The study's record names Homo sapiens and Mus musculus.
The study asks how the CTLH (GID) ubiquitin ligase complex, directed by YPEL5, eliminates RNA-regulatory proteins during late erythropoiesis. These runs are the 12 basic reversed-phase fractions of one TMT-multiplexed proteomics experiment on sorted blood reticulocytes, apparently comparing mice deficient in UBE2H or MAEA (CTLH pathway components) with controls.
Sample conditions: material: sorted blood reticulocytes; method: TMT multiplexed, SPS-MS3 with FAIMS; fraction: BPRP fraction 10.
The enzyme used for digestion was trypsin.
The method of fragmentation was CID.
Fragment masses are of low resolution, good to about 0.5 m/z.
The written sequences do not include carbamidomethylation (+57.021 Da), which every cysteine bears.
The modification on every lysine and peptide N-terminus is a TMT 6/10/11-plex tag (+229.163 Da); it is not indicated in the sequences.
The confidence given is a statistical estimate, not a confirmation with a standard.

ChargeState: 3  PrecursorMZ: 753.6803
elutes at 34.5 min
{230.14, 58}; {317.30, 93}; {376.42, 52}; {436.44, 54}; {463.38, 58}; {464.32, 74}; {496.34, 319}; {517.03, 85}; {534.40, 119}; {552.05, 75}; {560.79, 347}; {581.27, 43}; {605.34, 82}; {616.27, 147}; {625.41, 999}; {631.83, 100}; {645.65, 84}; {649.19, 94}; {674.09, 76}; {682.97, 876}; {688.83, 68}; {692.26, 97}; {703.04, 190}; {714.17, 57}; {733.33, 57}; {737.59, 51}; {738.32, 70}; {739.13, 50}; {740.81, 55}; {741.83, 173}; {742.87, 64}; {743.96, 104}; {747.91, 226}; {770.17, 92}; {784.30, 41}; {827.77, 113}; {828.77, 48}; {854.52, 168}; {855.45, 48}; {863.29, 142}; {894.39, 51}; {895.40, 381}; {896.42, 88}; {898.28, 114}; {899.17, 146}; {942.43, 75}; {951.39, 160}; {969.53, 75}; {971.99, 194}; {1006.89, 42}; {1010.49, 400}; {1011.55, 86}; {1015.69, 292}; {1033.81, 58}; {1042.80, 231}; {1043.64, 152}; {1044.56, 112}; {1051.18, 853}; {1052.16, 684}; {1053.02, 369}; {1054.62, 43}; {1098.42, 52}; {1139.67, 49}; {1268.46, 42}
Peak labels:
376.42: y1
463.38: y2
534.40: y3
605.34: y4
692.26: y5
969.53: y7
560.79: y8^2
625.41: y9^2
682.97: y10^2
898.28: y14^2
971.99: y15^2
317.30: b1
464.32: b2
649.19: b4
895.40: b6
1010.49: b7
1139.67: b8
645.65: b9^2
703.04: b10^2
784.30: b11^2
827.77: b12^2
899.17: b14^2
942.43: b15^2
436.44: a2
863.29: b13^2 or y13^2
747.91: parent-H2O^3
896.42: b6 isotope
1011.55: b7 isotope
Best hit: SFANMDDEENYSAASK, carrying a sodium ion in place of a proton (+21.982 Da) at an undetermined site - good, 90%
Source protein: Centromere/kinetochore protein zw10 homolog (Zw10, O54692)